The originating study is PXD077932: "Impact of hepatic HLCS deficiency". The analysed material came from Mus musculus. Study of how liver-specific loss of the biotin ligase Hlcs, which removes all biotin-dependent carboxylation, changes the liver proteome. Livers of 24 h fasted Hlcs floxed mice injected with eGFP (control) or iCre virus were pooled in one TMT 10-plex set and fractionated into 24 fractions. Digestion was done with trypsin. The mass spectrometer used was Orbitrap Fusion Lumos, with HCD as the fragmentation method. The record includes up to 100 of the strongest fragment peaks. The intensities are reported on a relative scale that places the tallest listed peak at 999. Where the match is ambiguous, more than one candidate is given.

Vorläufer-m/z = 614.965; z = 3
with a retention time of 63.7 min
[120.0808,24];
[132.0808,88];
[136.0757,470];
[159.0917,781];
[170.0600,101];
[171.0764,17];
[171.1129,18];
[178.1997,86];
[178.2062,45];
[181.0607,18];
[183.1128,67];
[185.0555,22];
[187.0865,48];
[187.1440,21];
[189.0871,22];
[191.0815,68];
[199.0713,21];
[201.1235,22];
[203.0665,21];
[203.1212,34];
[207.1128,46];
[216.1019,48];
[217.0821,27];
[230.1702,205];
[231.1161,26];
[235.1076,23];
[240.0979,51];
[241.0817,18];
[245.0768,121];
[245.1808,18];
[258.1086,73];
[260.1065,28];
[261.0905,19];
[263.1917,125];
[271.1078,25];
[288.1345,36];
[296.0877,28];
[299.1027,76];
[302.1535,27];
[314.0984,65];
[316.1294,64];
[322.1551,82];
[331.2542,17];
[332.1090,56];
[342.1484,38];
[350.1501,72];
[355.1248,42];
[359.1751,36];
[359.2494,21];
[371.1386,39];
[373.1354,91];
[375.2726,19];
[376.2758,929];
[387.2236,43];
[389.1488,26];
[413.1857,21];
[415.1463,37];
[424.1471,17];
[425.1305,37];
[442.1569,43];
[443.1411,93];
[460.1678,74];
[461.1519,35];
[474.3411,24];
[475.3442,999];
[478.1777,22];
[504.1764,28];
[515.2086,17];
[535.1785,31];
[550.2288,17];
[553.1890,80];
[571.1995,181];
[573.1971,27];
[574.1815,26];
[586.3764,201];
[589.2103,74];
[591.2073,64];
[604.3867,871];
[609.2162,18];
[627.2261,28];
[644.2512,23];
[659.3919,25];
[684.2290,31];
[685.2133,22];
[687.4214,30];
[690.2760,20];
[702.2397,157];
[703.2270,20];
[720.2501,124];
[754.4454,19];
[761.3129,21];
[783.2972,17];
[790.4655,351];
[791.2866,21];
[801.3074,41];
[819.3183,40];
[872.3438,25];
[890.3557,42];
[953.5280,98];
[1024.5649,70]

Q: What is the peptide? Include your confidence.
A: ESDEQMVAYWEVK(+229.16) [almost certain]

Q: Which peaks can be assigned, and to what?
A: 136.0757 is imm Y; 159.0917 is imm W; 171.1129 is VA internal; 185.0555 is SD-18 internal; 189.0871 is a2; 199.0713 is b2-18; 203.0665 is SD internal; 203.1212 is MV-28 internal; 207.1128 is AY-28 internal; 217.0821 is b2; 230.1702 is whole tag; 231.1161 is MV internal; 235.1076 is AY internal; 240.0979 is EQ-18 internal; 245.0768 is DE internal; 258.1086 is EQ internal; 260.1065 is QM internal; 288.1345 is WE-28 internal; 302.1535 is MVA internal; 314.0984 is b3-18; 316.1294 is WE internal; 322.1551 is YW-28 internal; 332.1090 is b3; 350.1501 is YW internal; 355.1248 is DEQ-18 internal; 359.1751 is QMV internal; 359.2494 is y1-17; 371.1386 is EQM-18 internal; 373.1354 is DEQ internal; 376.2758 is y1; 387.2236 is y4-17^2; 389.1488 is EQM internal; 443.1411 is b4-18; 460.1678 is SDEQ internal; 461.1519 is b4; 475.3442 is y2; 504.1764 is DEQM internal; 550.2288 is AYWE internal; 571.1995 is b5-18; 586.3764 is y3-18; 589.2103 is b5; 604.3867 is y3; 702.2397 is b6-18; 703.2270 is b6-17; 720.2501 is b6; 790.4655 is y4; 801.3074 is b7-18; 819.3183 is b7; 872.3438 is b8-18; 890.3557 is b8; 953.5280 is y5; 1024.5649 is y6

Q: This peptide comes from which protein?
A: Phosphatidylcholine transfer protein (Pctp, P53808), residues 92 to 104.

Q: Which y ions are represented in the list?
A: y1, y2, y3, y4, y5 and y6.